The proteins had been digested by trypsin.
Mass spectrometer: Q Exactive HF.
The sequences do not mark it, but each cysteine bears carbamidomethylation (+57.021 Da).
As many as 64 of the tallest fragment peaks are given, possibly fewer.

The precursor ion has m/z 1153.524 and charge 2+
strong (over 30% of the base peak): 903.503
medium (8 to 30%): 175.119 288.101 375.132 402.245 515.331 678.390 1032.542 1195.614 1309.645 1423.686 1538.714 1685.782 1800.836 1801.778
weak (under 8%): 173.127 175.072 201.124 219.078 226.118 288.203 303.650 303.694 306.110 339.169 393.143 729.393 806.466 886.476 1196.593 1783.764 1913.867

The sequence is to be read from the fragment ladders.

The precursor ion (m/z 1153.524, charge 2+) has a neutral mass of 2305.033 Da.

Here is the y series, read from the C-terminus and starting from water plus a proton (19.018):
y1 175.119: +156.101 = R
y2 288.203: +113.084 = L/I
y3 402.245: +114.042 = N
y4 515.331: +113.086 = L/I
y5 678.390: +163.059 = Y
y6 806.466: +128.076 = Q
y7 903.503: +97.037 = P
y8 1032.542: +129.039 = E
y9 1195.614: +163.072 = Y
y10 1309.645: +114.031 = N
y11 1423.686: +114.041 = N
y12 1538.714: +115.028 = D
y13 1685.782: +147.068 = F
Whole peptide (MH+) minus the last y ion: 620.26 = an unread stretch

Here is the b series, read from the N-terminus and starting from a proton (1.007):
b2 175.072: +174.065 = maybe S + S
b3 306.110: +131.038 = M
b4 393.143: +87.033 = S

b 393.143 plus y 1685.782 differs from the neutral mass plus two protons by 228.12 = tentatively D + L/I, or E + V, order unknown

What the steps support is (174.065 Da)MS(228.12 Da)FDNNYEPQYLNLR; they leave the rest open. Mass does not tell L from I, so L stands for either.

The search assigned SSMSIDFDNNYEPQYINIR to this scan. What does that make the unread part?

SS weighs 174.064, for the gap of 174.065.
ID weighs 228.111, for the gap of 228.12.
Whole peptide: calculated 2305.032 Da, measured 2305.033.

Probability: 99%
Peak identities: internal SI-28 = 173.127 | b2 = 175.072 | y1 = 175.119 | internal SI = 201.124 | internal SM = 219.078 | internal PQ = 226.118 | b3-18 = 288.101 | y2 = 288.203 | b3 = 306.110 | b4-18 = 375.132 | b4 = 393.143 | y3 = 402.245 | y4 = 515.331 | y5 = 678.390 | internal PQYINI = 729.393 | y6 = 806.466 | y7-17 = 886.476 | y7 = 903.503 | y8 = 1032.542 | y9 = 1195.614 | y10 = 1309.645 | y11 = 1423.686 | y12 = 1538.714 | y13 = 1685.782 | y14-17 = 1783.764 | y14 = 1800.836 | y15 = 1913.867